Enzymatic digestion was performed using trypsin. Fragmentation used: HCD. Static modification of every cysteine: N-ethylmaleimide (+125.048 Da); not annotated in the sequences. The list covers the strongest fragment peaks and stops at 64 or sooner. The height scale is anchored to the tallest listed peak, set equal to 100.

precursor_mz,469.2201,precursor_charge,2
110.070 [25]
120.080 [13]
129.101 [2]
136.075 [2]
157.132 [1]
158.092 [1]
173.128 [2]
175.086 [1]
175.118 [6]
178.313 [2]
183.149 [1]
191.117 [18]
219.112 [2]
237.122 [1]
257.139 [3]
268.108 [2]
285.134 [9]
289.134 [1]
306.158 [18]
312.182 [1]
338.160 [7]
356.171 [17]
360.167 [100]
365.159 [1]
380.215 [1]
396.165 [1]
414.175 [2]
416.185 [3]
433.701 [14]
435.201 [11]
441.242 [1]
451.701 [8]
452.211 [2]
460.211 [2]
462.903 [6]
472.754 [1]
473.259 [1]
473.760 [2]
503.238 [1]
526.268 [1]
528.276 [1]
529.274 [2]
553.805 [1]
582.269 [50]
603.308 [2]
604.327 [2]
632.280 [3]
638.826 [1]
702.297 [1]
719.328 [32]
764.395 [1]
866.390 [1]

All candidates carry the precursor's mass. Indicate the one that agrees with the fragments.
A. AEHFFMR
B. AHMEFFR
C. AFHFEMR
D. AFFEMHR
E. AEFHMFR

(C)

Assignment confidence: 99%
Interpreted peaks: imm(H) = 110.070 | imm(F) = 120.080 | y1-NH3 = 158.092 | y1 = 175.118 | a2 = 191.117 | b2 = 219.112 | int(FH-CO) = 257.139 | int(FH) = 285.134 | y2-NH3 = 289.134 | y2 = 306.158 | b3-H2O = 338.160 | b3 = 356.171 | y5++ = 360.167 | int(HFE-H2O) = 396.165 | int(HFE) = 414.175 | y6++ = 433.701 | y3 = 435.201 | prec-H2O++ = 460.211 | b4 = 503.238 | y4 = 582.269 | b5 = 632.280 | y5-NH3 = 702.297 | y5 = 719.328 | y6 = 866.390